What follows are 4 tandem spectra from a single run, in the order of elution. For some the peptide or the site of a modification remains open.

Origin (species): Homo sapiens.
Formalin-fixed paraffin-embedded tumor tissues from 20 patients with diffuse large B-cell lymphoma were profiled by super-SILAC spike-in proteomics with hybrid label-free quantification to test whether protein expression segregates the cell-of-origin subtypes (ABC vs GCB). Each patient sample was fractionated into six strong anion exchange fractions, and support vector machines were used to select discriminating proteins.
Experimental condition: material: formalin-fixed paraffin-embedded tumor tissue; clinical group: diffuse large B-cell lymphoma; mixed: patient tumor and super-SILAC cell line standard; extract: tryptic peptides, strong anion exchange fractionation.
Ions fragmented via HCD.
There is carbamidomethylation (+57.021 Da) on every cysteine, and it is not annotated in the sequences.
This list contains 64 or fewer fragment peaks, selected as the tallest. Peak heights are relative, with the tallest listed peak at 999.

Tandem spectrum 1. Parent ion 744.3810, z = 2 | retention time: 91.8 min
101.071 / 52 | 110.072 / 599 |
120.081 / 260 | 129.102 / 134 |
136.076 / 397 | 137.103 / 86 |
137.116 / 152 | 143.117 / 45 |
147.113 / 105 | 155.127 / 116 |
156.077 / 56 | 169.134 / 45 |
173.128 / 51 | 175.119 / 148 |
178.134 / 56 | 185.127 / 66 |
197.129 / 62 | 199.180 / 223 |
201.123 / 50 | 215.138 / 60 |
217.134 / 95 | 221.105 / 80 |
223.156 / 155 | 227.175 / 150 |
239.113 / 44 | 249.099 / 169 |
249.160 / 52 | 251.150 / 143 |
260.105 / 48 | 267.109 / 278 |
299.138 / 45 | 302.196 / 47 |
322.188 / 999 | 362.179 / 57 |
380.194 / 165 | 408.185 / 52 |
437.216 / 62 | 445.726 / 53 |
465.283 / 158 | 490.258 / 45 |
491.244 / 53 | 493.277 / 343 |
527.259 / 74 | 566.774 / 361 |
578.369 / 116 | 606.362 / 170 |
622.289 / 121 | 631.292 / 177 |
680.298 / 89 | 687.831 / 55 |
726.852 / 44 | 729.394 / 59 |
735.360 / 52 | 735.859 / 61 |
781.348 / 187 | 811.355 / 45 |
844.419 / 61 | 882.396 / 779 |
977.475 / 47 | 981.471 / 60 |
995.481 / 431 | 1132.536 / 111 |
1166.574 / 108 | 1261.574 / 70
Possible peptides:
#1 LLEHITTNEDFR 0.99
Assigned peaks:
immonium H	110.072
immonium F	120.081
y1	175.119
internal IT-18	197.129
a2	199.180
internal IT	215.138
internal HI-28	223.156
b2	227.175
internal EH-28	239.113
internal EH-18	249.099
internal HI	251.150
internal EH	267.109
y2	322.188
internal LEH	380.194
y3	437.216
a4	465.283
b4	493.277
y9^2	566.774
a5	578.369
b5	606.362
y10-18^2	622.289
y10^2	631.292
y5	680.298
y11^2	687.831
parent-17^2	735.859
y6	781.348
y7	882.396
y8-18	977.475
y8	995.481
y9	1132.536
b10	1166.574
y10	1261.574

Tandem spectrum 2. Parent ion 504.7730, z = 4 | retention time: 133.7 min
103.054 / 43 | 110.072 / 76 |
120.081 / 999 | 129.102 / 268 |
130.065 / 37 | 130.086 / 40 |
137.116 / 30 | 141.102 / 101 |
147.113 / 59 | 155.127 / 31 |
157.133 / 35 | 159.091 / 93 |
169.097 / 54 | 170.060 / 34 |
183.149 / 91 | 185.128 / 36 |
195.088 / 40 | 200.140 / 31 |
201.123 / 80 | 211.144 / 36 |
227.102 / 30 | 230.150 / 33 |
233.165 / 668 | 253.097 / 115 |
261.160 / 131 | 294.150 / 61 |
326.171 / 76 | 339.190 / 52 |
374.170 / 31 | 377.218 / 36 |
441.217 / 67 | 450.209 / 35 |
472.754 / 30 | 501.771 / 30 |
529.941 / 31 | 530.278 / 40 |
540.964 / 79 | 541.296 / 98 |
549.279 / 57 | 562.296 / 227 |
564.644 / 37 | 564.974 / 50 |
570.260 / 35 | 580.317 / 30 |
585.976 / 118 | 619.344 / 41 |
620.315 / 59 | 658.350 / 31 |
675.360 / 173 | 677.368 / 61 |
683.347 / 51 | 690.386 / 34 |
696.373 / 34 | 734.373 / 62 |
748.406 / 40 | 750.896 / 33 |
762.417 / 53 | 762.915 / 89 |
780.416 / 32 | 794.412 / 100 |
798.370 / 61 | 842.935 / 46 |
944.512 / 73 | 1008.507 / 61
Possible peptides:
#1 FIAPSGHGLKPLDIEFM[Oxidation]K 0.99
Assigned peaks:
immonium H	110.072
immonium F	120.081
y1-18	129.102
y1-17	130.086
internal AP-28	141.102
y1	147.113
internal IA-28	157.133
internal AP	169.097
internal PL-28	183.149
internal IA	185.128
internal GH	195.088
internal PL	211.144
y2-64	230.150
a2	233.165
b2	261.160
y2	294.150
internal PLD	326.171
y3-64	377.218
y3	441.217
y14^3	529.941
y14^3 13C	530.278
internal PSGHGL	549.279
y15^3	562.296
y4	570.260
y16^3	585.976
y5-64	619.344
y5	683.347
y6-64	734.373
y13^2	750.896
y14-64^2	762.417
y14-64^2 13C	762.915
y14^2	794.412
y6	798.370
y15^2	842.935
y8-64	944.512
y8	1008.507

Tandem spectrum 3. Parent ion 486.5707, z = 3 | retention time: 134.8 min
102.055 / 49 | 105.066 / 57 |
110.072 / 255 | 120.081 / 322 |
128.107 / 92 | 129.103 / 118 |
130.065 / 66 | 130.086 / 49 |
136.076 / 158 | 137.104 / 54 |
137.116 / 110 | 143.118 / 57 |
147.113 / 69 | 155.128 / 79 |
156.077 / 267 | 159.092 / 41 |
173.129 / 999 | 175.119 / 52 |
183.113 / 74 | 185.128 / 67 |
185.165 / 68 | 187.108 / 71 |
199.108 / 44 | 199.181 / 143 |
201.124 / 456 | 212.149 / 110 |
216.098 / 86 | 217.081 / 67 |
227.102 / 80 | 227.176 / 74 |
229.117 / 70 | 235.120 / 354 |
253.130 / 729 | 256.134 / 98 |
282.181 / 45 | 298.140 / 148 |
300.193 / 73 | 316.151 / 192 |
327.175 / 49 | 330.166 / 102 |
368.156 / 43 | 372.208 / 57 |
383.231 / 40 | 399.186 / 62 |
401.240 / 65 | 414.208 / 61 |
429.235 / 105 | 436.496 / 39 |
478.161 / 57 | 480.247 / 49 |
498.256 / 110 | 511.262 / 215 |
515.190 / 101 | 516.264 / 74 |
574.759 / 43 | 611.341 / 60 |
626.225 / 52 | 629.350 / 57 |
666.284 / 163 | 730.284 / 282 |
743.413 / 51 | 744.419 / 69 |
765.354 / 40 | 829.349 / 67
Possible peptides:
#1 SIVTDLVSQM[Oxidation]DPH 0.99
Assigned peaks:
immonium H	110.072
y1	156.077
a2	173.129
b2-18	183.113
internal VS	187.108
b2	201.124
internal SQ	216.098
internal TD	217.081
internal DL	229.117
y2-18	235.120
y2	253.130
b3-18	282.181
internal VTD-18	298.140
b3	300.193
internal VTD	316.151
internal TDL	330.166
y3	368.156
b4-18	383.231
b4	401.240
internal IVTD	429.235
internal SQM[Oxidation]D	478.161
b5-18	498.256
y4	515.190
b5	516.264
b6-18	611.341
y5-17	626.225
b6	629.350
y6-64	666.284
y6	730.284
y7-64	765.354
y7	829.349

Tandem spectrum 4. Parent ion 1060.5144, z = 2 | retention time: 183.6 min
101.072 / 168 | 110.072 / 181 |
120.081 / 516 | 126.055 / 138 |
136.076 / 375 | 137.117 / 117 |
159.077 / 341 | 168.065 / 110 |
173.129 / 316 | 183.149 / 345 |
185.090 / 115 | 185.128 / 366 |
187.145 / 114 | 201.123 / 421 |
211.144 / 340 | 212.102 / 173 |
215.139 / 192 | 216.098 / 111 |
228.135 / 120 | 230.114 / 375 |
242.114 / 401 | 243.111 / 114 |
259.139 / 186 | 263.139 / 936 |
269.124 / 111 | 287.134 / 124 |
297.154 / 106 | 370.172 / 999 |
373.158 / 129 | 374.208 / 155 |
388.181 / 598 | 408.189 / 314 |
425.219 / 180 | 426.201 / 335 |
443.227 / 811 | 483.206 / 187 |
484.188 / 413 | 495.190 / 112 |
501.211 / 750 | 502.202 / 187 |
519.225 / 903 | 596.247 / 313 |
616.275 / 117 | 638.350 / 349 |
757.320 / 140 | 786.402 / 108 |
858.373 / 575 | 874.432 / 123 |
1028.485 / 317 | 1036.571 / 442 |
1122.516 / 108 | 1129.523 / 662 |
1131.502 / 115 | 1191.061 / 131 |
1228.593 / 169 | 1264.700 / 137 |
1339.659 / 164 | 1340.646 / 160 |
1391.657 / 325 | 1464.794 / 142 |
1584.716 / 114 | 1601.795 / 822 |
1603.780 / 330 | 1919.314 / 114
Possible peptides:
#1 TGTQMPIYVTGITNHQN[Deamidated]PF 0.35
#2 TGTQMPIYVTGITN[Deamidated]HQNPF 0.30
#3 TGTQMPIYVTGITNHQ[Deamidated]NPF 0.30
Same sequence; the site is what is uncertain.
Assigned peaks (first sequence):
immonium Q	101.072
immonium H	110.072
immonium F	120.081
immonium Y	136.076
b2	159.077
internal VT-28	173.129
internal PI-28	183.149
internal IT-28	187.145
internal VT	201.123
internal PI	211.144
internal TQ-18	212.102
internal IT	215.139
internal TN	216.098
internal TQ	230.114
b3-18	242.114
y2	263.139
internal GTQ-18	269.124
internal GTQ	287.134
b4-18	370.172
internal PIY	374.208
b4	388.181
internal NHQN[Deamidated]	495.190
b5-18	501.211
b5-17	502.202
b5	519.225
b6	616.275
y6	757.320
y7	858.373
y9	1028.485
y10	1129.523
y11	1228.593
y12	1391.657
y14	1601.795